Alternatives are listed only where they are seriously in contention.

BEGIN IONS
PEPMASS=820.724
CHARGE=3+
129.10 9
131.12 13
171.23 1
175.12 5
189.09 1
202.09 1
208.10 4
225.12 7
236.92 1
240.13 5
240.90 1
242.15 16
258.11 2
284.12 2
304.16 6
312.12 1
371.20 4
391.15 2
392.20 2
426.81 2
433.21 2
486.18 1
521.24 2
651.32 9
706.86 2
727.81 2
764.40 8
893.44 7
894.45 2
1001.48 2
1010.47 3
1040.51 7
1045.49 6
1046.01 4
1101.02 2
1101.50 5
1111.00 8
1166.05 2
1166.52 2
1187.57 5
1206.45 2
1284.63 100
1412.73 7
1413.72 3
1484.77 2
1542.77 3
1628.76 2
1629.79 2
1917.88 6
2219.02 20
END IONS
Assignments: 175.12: y1 +R; 304.16: y2 +E; 433.21: y3 +E; 651.32: y5 +FA; 764.40: y6 +I; 893.44: y7 +E; 1040.51: y8 +F; 1187.57: y9 +F; 1284.63: y10 +P; 1412.73: y11 +K; 706.86: y11++; 1917.88: y16; 1045.49: y18++ +AT; 2219.02: y19 +E; 242.15: b2 +LQ; 371.20: b3 +E; 208.10: y3-H2O++; 1001.48: y17-NH3++; 1101.02: y19-H2O++; 1101.50: y19-NH3++; 225.12: b2-NH3; 189.09: int(TS); 258.11: int(QE); 391.15: int(TSDS); 392.20: int(PFF); 521.24: int(PFFE)
Proposed peptide: LQEATSDSSEKPFFEIFAEER
ID confidence: confident, 99%
Also possible: none close
Modifications: none; Formula: C109H162N26O39; Monoisotopic mass: 2459.1492 Da; Bond coverage: 13 of 20; From protein: Uncharacterized protein LOC113498092 (LOC113498092, A0A7E5W1K9); Protein positions: 86-106; Protein's organism: Trichoplusia ni; Neutral mass: 2459.150 Da; Residues the ladder does not order: L1-Q2, A4-T5, S6-E10, F17-A18

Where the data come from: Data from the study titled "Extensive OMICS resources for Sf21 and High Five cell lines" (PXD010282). The study covers Spodoptera frugiperda and Trichoplusia ni. Experimental condition: strain: High Five; material: cells; extract: tryptic peptides, high pH reversed-phase prefractionated; method: MaxQuant Andromeda peak list, HCD FTMS. The proteins had been digested by trypsin. These are deconvoluted peaks, so an ion of higher charge, the precursor included, can appear at its 1+ m/z.